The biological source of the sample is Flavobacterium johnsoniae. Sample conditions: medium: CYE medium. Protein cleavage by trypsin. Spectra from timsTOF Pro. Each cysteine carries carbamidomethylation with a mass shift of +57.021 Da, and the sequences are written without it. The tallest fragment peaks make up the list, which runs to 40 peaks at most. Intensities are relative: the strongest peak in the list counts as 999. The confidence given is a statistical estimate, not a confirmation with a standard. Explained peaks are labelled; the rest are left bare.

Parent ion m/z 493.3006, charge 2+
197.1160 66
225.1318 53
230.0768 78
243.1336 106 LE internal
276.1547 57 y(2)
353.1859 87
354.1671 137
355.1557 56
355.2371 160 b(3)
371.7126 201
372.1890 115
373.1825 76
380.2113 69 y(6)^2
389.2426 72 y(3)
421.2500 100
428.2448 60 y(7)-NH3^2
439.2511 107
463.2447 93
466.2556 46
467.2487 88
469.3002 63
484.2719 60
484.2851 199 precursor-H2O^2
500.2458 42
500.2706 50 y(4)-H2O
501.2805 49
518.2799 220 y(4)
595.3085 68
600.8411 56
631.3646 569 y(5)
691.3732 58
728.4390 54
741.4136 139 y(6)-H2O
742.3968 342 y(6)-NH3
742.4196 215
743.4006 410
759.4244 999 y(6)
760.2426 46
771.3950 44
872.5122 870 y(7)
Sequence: ILQLELEK (99%)
Precursor error: +1.1 ppm; Measured neutral mass: 984.587 Da; Stretches of unproven order: E7-K8